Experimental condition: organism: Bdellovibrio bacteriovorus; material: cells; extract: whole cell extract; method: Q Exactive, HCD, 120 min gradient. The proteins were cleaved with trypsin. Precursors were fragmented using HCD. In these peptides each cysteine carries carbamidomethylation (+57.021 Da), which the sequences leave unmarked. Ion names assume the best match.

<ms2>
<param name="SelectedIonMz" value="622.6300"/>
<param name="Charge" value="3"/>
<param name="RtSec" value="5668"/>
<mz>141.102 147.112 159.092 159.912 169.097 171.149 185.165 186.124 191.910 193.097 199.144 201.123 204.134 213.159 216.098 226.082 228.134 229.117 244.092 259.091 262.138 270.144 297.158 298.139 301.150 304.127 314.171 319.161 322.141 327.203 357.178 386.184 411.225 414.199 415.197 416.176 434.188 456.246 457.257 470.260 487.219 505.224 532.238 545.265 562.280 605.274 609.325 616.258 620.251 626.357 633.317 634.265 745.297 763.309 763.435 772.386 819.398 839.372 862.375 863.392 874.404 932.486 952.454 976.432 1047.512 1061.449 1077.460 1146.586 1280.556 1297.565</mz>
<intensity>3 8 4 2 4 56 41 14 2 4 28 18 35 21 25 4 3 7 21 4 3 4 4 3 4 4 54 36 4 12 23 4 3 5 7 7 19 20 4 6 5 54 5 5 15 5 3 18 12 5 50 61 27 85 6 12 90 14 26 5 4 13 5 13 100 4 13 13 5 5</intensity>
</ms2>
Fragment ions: y1 (147.11), y2 (204.13), y3 (319.16), y4 (434.19), y5 (505.22), y6 (634.27), y7 (763.31), y8 (862.38), y9 (976.43), y10 (1077.46), y12 (1297.57), b2 (213.16), b3 (327.20), b4 (456.25), b6 (626.36), y2-H2O (186.12), y3-H2O (301.15), y4-H2O (416.18), y5-H2O (487.22), y6-H2O (616.26), y7-H2O (745.30), b6-NH3 (609.33), b7-NH3 (772.39), a2 (185.17), internal-VE-CO (201.12), internal-TN (216.10), internal-NE-H2O (226.08), internal-LN (228.13), internal-VE (229.12), internal-NE (244.09), internal-EE (259.09), internal-GYT-H2O (304.13), internal-GYT (322.14), internal-LNE (357.18), internal-NELG (414.20), internal-LNEL (470.26)
Candidates, best first:
1. VLNELGYTNVEEADDGK - almost certain, 99%
Modified residues: none
Theoretical neutral mass: 1864.8691 Da
Mass error: -0.5 ppm
Explained intensity: 56%
Bonds covered: 15 of 16
Order taken from the database: V1-L2
Probable second peptide in the scan: VVDIWAQTADK/2 at m/z 623.33, with b2 (199.14), y2 (262.14), b3 (314.17), y5 (562.28), y6 (633.32), y7 (819.40), y8 (932.49), y9 (1047.51), y10 (1146.59)